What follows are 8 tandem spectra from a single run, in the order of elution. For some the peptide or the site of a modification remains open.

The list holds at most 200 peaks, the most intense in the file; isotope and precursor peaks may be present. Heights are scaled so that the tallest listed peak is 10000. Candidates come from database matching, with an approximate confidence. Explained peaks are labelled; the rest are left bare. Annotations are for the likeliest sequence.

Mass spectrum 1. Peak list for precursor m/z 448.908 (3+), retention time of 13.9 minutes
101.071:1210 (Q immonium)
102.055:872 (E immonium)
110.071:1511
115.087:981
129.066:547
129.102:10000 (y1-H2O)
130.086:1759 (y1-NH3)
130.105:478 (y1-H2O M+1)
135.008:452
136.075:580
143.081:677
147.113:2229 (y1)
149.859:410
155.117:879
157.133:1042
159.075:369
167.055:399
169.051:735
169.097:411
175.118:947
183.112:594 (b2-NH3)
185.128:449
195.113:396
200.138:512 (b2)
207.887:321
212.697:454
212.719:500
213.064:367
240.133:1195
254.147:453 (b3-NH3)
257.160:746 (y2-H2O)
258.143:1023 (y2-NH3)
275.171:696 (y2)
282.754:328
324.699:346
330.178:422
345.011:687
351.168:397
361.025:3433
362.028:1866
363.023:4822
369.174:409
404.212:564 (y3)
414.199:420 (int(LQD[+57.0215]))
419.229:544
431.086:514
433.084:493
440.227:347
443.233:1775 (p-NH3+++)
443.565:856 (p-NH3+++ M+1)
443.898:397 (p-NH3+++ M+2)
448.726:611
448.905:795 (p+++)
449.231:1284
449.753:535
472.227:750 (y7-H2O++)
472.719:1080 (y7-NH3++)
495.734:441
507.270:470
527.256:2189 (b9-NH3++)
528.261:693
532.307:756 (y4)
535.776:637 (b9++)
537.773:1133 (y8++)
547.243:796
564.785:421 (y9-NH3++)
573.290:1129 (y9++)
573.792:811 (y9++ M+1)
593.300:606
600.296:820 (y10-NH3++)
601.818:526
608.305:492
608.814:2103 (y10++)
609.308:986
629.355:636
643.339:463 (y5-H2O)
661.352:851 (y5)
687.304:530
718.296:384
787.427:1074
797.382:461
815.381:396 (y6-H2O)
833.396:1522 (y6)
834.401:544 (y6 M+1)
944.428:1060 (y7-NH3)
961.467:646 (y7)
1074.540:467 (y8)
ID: KAALQD[+57.0215]EKEQK
Certainty: 75%

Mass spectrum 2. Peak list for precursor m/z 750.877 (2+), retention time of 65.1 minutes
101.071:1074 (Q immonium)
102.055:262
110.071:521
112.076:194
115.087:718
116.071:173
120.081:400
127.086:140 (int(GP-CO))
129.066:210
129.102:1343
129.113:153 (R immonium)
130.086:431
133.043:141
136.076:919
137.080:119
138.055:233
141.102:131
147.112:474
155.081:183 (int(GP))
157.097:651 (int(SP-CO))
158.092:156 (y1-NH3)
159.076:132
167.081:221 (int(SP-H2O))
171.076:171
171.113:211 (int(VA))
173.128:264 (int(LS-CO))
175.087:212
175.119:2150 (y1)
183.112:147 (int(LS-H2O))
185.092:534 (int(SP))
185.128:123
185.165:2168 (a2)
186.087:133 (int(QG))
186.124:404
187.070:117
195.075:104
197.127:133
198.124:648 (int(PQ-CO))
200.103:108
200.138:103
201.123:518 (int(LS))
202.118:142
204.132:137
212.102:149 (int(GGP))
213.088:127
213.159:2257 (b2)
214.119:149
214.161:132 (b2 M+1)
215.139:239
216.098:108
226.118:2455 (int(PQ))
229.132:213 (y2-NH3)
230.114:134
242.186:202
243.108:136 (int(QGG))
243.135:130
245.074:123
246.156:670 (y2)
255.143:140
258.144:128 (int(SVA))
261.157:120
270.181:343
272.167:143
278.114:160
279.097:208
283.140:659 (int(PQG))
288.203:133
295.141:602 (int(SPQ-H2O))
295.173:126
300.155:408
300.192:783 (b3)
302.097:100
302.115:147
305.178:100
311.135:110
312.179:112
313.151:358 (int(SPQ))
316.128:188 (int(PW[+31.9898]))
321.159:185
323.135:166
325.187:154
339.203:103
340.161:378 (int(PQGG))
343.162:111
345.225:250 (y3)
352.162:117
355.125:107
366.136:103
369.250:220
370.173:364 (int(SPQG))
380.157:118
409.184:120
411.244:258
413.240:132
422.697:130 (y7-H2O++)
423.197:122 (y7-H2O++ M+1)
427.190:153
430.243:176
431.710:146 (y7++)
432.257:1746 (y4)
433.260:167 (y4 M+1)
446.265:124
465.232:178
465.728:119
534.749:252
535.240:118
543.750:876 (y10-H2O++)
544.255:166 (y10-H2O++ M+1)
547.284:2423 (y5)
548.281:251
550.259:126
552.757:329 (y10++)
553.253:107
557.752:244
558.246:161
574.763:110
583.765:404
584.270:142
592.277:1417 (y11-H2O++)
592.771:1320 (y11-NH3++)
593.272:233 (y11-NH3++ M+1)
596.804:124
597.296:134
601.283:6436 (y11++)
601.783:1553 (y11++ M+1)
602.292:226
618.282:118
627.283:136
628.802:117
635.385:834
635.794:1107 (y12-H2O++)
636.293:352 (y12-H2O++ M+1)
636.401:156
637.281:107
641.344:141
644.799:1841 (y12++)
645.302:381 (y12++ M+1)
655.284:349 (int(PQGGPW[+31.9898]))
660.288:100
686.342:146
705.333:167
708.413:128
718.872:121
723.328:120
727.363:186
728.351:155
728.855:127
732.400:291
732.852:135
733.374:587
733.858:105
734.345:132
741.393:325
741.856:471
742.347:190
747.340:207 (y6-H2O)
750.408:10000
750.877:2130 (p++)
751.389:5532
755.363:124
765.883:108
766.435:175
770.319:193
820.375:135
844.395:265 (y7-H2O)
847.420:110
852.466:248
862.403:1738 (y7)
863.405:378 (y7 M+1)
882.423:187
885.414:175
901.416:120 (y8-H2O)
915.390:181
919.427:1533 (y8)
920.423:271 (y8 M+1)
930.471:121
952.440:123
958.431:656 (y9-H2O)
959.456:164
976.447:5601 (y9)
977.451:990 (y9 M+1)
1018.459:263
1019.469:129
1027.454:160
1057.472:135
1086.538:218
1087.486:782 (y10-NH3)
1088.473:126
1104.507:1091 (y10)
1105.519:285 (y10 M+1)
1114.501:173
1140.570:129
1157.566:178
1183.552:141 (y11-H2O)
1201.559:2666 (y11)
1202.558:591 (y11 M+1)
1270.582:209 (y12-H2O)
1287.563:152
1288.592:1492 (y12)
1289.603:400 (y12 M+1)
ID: VLSPQGGPW[+31.9898]DSVAR
Certainty: 85%

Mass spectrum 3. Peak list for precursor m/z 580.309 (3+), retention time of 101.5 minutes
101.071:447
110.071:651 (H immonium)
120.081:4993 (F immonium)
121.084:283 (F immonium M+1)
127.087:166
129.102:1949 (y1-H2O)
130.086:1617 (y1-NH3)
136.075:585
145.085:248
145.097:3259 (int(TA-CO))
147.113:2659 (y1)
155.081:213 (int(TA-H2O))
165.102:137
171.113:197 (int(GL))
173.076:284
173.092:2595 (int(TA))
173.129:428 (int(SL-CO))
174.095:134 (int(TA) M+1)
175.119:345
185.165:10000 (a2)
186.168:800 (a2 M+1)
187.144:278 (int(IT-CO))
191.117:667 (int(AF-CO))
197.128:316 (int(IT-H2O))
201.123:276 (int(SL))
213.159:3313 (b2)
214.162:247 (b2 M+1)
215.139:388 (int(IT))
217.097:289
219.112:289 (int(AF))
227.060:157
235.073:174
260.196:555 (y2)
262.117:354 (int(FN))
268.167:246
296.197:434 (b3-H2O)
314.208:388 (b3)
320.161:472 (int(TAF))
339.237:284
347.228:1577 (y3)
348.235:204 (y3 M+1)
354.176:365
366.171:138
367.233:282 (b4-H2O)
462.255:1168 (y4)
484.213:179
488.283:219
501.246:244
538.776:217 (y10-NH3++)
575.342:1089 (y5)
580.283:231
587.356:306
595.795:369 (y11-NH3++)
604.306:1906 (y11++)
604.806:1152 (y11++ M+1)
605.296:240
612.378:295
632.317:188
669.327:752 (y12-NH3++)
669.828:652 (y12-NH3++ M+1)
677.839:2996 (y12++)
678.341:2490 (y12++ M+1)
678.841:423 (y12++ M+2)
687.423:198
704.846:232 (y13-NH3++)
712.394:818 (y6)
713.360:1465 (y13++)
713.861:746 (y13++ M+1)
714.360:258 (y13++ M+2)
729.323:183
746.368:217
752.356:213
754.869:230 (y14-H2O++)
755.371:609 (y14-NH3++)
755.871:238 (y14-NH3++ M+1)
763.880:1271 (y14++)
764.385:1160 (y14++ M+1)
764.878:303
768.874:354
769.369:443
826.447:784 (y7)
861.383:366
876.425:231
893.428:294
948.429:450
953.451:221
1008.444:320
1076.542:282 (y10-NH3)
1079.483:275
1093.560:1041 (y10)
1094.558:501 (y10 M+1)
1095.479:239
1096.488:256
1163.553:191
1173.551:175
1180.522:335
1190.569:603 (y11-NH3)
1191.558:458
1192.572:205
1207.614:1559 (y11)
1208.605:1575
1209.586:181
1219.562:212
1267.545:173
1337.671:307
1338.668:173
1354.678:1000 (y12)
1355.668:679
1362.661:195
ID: VITAFND[-18.0106]GLNHLDSLK
Certainty: 85%

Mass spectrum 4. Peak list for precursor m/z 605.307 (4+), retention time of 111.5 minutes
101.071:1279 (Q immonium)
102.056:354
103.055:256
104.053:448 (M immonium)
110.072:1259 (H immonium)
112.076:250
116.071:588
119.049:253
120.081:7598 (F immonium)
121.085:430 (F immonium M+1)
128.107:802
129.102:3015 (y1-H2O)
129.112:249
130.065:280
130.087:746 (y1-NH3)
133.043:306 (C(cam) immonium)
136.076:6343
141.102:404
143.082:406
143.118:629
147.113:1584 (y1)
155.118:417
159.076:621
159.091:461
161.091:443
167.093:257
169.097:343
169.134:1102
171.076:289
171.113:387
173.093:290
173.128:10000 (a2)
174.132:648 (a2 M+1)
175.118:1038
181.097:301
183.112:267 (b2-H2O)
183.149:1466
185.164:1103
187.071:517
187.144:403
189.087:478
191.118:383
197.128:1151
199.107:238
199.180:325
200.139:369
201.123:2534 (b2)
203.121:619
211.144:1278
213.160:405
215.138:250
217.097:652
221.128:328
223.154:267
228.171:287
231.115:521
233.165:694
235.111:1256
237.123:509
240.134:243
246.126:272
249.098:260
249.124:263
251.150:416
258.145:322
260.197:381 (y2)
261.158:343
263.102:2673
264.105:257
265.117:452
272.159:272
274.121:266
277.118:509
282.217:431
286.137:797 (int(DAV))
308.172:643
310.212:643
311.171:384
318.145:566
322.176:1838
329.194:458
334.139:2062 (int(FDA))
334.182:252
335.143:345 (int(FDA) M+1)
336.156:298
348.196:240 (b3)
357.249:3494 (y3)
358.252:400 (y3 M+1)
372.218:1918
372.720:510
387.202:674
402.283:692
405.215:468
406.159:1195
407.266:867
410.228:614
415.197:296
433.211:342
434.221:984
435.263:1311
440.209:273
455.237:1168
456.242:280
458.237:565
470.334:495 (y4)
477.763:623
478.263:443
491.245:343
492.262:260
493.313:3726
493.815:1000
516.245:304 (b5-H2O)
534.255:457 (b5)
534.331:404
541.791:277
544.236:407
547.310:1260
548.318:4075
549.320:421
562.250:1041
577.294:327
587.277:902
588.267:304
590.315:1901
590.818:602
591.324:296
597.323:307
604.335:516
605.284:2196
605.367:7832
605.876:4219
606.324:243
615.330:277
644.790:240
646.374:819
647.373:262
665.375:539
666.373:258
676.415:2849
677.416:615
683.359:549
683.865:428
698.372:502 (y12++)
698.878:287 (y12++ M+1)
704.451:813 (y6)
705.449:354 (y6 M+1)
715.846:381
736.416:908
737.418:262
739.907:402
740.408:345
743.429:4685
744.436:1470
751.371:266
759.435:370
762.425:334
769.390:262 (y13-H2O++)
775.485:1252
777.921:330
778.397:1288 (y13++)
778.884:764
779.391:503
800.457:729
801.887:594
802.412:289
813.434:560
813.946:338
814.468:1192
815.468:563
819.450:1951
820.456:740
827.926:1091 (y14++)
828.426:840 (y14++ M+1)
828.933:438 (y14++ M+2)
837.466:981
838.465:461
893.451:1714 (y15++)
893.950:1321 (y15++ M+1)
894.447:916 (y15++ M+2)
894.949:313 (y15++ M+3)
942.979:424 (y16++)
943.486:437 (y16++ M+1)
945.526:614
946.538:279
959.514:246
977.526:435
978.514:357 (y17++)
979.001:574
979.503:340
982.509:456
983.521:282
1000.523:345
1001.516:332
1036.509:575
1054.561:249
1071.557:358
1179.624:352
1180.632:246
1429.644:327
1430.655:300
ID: TVFDAVMVC[+57.0215]SGH[+15.9949]H[+15.9949]IQPHLPLK
Certainty: 20%
Alternatives: TVFDAVMVC[+57.0215]SGH[+15.9949]HIQP[+15.9949]HLPLK [5%]; TVFDAVMVC[+57.0215]SGHH[+15.9949]IQP[+15.9949]HLPLK [5%]; TVFDAVMVC[+57.0215]SGHHIQP[+15.9949]H[+15.9949]LPLK [5%]

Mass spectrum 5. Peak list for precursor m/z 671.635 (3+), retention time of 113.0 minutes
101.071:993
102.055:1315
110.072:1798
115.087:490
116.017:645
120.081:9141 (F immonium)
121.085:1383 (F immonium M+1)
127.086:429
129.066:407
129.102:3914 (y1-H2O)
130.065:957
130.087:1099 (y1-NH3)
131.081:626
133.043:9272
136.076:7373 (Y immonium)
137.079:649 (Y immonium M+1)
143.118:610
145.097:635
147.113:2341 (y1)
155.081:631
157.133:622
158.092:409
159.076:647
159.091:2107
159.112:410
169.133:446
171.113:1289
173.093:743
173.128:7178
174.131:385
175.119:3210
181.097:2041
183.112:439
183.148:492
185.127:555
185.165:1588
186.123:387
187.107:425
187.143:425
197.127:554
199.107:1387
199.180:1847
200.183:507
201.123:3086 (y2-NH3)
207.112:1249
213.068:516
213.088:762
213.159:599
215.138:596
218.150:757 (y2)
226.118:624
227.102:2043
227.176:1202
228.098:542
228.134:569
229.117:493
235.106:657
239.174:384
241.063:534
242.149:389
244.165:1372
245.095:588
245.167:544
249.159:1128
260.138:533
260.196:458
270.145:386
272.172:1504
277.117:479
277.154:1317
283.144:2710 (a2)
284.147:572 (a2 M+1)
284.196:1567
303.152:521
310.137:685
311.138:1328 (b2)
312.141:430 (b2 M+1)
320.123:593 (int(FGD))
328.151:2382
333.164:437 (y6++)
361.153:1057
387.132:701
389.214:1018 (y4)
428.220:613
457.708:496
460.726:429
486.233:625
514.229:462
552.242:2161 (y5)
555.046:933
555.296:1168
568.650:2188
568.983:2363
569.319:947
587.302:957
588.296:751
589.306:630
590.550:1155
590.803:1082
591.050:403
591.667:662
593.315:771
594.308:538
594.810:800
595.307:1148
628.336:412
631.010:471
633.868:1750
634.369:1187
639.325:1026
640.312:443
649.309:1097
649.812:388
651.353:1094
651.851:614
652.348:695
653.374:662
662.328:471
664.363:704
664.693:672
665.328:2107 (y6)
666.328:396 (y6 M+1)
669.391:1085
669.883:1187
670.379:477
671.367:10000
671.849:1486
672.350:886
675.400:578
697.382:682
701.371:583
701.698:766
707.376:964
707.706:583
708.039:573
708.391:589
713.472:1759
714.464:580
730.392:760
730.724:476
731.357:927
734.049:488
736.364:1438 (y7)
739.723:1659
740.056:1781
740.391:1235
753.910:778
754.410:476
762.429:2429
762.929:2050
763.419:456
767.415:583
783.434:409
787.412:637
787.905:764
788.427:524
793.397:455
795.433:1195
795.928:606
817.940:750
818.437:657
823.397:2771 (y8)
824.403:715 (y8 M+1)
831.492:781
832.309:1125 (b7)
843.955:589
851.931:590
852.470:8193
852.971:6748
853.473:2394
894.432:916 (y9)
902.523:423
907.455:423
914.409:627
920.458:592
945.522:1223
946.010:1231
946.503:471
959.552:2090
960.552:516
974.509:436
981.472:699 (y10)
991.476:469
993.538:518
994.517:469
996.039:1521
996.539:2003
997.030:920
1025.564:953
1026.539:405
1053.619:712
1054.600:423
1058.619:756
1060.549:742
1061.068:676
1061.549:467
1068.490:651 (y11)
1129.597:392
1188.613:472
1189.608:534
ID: YFDSFGDLSSASAIM[+31.9898]GNAK
Certainty: 90%

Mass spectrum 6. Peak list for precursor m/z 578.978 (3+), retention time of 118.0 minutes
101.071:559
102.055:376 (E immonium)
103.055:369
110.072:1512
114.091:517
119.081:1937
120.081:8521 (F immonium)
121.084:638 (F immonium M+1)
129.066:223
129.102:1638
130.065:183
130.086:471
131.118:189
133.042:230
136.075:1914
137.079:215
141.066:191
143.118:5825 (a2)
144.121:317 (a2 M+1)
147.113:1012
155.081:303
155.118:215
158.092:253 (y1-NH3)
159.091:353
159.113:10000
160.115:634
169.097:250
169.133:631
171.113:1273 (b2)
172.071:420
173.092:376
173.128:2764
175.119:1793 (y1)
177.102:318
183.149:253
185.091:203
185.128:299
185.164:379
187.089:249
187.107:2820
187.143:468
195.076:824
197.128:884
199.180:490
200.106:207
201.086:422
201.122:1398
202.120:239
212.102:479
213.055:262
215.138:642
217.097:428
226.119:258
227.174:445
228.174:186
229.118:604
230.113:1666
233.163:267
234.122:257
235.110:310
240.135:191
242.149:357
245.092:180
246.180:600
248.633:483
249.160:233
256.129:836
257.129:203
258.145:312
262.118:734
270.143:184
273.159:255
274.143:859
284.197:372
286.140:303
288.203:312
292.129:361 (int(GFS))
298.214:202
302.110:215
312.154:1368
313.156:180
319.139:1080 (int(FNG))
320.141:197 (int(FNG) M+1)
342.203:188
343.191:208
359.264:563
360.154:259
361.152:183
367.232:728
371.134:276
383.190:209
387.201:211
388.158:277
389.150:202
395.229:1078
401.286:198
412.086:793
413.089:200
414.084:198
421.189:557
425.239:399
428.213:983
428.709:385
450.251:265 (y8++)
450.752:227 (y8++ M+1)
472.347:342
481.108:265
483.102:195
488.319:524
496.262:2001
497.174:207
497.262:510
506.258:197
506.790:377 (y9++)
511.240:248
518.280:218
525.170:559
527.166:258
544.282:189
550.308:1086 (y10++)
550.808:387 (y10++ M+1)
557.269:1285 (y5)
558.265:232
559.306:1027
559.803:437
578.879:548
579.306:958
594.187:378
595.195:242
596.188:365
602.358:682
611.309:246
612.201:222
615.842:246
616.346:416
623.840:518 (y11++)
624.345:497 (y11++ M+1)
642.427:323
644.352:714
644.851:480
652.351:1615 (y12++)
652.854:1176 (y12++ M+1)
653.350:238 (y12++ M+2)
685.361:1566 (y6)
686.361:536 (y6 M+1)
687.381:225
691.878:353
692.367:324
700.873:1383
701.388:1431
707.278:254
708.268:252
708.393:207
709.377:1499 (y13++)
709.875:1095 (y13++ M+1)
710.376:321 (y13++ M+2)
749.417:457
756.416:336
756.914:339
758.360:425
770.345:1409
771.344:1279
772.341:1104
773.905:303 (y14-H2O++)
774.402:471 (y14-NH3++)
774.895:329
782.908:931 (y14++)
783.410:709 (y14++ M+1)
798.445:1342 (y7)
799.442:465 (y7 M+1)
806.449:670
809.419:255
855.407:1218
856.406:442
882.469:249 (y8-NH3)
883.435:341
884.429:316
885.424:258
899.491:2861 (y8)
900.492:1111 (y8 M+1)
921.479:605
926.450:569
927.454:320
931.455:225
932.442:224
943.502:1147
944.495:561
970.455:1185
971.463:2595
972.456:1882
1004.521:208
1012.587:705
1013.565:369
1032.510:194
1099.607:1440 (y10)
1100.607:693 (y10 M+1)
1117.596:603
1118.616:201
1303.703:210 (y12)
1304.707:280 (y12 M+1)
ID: GIFNGFSITLKED[-18.0106]GVR
Certainty: 65%
Alternatives: GIFNGFSITLKE[-18.0106]DGVR [25%]

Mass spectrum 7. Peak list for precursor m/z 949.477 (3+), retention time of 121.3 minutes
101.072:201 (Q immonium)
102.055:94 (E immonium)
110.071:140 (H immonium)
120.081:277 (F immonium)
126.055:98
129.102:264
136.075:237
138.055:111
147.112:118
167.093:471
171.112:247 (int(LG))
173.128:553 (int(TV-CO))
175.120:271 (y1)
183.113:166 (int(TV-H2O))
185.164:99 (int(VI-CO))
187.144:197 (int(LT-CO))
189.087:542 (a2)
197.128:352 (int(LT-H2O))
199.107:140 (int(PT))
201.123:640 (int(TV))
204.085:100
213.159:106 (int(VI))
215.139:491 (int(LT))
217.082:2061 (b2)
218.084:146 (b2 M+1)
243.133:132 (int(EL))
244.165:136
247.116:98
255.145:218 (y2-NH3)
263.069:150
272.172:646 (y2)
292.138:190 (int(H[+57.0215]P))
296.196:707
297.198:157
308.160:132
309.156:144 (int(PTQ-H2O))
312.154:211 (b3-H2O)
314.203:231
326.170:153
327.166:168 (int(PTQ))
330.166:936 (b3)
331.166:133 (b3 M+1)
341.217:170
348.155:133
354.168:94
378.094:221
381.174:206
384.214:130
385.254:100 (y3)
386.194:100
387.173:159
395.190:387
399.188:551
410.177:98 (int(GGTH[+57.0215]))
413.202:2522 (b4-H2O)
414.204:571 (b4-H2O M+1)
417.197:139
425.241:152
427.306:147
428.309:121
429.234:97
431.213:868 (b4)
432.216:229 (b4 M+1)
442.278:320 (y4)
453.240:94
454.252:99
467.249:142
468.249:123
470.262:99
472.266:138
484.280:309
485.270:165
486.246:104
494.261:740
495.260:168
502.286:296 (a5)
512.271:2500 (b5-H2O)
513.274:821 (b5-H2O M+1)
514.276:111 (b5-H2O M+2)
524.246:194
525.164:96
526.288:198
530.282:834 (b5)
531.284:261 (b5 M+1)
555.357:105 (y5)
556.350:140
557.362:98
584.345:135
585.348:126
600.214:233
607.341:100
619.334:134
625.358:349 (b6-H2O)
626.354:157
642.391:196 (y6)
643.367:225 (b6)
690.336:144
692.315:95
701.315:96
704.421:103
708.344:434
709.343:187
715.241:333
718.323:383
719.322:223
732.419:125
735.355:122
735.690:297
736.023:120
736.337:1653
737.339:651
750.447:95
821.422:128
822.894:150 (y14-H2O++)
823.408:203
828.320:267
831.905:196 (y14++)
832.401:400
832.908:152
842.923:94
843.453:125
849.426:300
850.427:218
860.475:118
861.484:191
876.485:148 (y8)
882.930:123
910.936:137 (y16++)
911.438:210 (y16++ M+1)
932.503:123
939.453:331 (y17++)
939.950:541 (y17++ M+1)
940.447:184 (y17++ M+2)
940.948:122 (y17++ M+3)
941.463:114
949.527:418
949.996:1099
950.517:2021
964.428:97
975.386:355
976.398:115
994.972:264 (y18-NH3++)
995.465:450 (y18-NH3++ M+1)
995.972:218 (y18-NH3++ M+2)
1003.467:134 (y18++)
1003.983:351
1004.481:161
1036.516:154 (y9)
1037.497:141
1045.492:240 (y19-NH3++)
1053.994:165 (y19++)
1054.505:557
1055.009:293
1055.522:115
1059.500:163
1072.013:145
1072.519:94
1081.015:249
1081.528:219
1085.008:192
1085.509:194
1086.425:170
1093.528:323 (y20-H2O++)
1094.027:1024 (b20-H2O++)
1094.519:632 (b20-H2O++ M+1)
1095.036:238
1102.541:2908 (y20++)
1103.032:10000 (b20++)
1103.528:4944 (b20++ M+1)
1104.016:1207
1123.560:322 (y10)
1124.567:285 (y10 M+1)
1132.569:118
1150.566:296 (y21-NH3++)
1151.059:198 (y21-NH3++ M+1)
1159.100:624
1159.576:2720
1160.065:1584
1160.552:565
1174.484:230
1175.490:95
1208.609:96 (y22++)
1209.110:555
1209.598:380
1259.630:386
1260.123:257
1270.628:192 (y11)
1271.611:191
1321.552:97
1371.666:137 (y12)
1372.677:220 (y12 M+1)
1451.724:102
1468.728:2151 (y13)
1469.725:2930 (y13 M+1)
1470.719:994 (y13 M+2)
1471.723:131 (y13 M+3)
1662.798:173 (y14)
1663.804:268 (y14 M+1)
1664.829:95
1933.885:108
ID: SELTVIPTQGGTH[+57.0215]PTFSC[+57.0215]SFSLGLPR
Certainty: 90%

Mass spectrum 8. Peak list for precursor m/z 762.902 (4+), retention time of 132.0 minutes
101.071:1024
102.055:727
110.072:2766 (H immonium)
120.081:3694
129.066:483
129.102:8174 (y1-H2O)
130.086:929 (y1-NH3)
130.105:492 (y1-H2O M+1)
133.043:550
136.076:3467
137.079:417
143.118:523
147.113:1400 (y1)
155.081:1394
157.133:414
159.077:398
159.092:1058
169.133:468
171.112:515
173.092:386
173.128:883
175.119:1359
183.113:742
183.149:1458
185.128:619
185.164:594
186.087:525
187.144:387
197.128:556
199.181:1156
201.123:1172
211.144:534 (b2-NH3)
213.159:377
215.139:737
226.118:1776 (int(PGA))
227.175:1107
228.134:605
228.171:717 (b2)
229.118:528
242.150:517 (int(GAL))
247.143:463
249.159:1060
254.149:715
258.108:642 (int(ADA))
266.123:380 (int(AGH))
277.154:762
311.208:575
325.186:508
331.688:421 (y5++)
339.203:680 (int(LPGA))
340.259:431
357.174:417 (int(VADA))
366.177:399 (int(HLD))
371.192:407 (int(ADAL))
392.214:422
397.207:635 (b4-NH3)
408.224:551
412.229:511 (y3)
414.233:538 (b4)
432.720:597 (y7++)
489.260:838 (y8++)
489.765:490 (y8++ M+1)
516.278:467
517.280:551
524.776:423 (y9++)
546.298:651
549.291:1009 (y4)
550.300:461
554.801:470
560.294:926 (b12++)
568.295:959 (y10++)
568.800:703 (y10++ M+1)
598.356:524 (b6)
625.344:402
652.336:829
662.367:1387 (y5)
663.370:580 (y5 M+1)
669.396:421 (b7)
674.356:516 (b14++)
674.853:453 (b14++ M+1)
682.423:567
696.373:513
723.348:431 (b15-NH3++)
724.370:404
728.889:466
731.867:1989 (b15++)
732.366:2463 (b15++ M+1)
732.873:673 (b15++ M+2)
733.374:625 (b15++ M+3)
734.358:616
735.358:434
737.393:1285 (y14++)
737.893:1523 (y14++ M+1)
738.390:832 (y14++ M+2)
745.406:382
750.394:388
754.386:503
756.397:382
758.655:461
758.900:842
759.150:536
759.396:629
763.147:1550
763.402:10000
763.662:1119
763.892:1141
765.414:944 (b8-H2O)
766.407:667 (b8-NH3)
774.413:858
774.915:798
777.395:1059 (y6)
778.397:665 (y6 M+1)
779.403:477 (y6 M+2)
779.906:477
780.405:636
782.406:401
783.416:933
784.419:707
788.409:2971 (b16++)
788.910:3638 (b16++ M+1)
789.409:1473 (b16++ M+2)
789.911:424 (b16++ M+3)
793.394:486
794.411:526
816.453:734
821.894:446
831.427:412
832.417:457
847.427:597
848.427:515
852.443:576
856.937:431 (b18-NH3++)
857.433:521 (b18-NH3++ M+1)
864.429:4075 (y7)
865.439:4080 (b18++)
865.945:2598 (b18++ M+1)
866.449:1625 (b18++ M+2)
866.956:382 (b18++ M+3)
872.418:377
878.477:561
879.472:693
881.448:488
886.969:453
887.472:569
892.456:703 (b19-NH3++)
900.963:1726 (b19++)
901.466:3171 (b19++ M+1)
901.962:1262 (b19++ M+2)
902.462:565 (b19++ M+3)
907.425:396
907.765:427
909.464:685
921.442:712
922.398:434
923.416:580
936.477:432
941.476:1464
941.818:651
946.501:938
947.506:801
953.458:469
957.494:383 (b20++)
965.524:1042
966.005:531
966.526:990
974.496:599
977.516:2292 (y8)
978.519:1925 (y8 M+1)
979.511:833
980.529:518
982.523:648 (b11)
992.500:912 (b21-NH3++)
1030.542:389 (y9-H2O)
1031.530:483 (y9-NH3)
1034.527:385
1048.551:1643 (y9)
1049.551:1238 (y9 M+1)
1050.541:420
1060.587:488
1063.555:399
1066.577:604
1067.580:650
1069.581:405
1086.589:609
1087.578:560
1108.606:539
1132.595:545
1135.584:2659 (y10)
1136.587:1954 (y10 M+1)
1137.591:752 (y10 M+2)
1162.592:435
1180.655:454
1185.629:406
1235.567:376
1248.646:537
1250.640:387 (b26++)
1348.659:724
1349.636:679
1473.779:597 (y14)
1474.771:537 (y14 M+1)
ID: KVADALANAAGHLDDLPGALSALSDLHAH[+57.0215]K
Certainty: 35%
Alternatives: KVADALANAAGHLDDLPGALSALSDLH[+57.0215]AHK [35%]

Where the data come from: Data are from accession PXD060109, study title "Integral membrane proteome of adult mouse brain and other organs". Taxonomy: Mus musculus. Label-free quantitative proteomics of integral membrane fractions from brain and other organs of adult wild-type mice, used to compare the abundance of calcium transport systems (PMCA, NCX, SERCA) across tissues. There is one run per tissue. The sample: genotype: wild type; material: lung; extract: integral membrane fraction (carbonate-extracted); time: adult. Peptides were produced with trypsin as the protease.